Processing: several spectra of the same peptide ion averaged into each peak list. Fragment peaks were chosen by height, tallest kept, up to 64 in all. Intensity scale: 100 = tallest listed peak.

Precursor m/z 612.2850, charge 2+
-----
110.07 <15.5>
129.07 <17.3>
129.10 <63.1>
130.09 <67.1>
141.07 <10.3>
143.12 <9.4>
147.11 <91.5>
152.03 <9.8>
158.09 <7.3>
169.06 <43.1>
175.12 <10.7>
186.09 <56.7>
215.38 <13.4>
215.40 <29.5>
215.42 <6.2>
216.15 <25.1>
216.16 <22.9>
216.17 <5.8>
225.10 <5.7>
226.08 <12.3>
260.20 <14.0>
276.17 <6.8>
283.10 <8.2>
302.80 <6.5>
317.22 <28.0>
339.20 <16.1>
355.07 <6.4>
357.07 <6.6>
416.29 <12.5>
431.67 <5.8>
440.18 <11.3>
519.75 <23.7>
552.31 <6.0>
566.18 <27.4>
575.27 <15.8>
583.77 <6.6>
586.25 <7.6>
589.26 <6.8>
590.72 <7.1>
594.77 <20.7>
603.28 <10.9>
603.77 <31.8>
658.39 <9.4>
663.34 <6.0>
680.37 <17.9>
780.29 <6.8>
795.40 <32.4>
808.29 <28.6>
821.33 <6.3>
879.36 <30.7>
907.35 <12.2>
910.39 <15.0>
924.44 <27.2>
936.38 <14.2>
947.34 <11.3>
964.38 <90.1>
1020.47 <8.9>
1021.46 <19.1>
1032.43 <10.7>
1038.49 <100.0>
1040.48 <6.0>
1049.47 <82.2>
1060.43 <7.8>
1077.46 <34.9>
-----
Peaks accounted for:
m/z 147.11: y1 +K
m/z 260.20: y2 +I
m/z 317.22: y3 +G
m/z 416.29: y4 +V
m/z 658.39: y6 +QN
m/z 924.44: y8 +E(na)D
m/z 1038.49: y9 +N
m/z 519.75: y9^2+
m/z 583.77: y10^2+ +Q
m/z 186.09: b2 +GQ
m/z 566.18: b5 +NE(na)D
m/z 808.29: b7 +QN
m/z 907.35: b8 +V
m/z 964.38: b9 +G
m/z 1077.46: b10 +I
m/z 129.10: y1-H2O
m/z 130.09: y1-NH3
m/z 1020.47: y9-H2O
m/z 1021.46: y9-NH3
m/z 575.27: y10-NH3^2+
m/z 169.06: b2-NH3
m/z 283.10: b3-NH3
m/z 947.34: b9-NH3
m/z 1060.43: b10-NH3
m/z 158.09: a2
m/z 780.29: a7
m/z 879.36: a8
m/z 936.38: a9
m/z 1049.47: a10
m/z 603.28: p-H2O^2+
m/z 603.77: p-NH3^2+
Possible identities:
1) GQNEDQNVGIK with a sodium ion in place of a proton (+21.982 Da) (unlocalised), confident, 99%
From protein: Chaperonin GroEL (groEL, P0A6F5); Protein positions: 431-441; Organism: Escherichia coli

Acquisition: Sample: Escherichia coli. Spectra were acquired by HCD fragmentation.